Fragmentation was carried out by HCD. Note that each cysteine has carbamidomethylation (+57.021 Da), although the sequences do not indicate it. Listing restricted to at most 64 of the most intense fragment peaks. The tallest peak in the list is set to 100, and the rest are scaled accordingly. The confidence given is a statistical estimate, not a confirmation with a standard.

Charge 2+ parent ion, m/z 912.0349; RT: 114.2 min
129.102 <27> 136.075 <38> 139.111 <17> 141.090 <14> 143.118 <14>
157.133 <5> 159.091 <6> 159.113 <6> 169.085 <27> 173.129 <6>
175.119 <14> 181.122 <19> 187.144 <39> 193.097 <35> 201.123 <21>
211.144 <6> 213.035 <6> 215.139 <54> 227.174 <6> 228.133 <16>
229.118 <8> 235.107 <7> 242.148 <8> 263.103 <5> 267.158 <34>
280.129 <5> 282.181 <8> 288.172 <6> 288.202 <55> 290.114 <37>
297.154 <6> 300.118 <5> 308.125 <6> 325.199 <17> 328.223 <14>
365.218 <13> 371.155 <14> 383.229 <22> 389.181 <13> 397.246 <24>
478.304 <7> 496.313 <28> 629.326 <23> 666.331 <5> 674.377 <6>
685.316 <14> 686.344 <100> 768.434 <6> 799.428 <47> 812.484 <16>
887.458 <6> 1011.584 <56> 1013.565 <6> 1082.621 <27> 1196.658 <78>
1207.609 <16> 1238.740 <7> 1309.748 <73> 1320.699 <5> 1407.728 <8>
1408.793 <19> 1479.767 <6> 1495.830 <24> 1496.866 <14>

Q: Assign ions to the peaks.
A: 175.119 y1 +R, 288.202 y2 +L, 629.326 y5 +PED, 686.344 y6 +G, 799.428 y7 +L, 1011.584 y9 +VI, 1082.621 y10 +A, 1196.658 y11 +N, 1309.748 y12 +I, 1408.793 y13 +V, 1495.830 y14 +S, 215.139 b2 +TL, 328.223 b3 +L, 812.484 b8, 397.246 b4-H2O, 496.313 b5-H2O, 187.144 a2, 173.129 internal LS-CO, 201.123 internal LS, 227.174 internal LL, 228.133 internal IN, 229.118 internal DL

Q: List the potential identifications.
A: TLLSVINAVILGPEDLR, probability 0.99

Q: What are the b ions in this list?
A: b2, b3 and b8.

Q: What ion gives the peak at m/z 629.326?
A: m/z 629.326 is labelled y5, which refers to the last 5 residues (PEDLR), charge 1+.

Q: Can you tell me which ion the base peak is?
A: The ion y6 accounts for m/z 686.344: the last 6 residues (GPEDLR), charge 1+.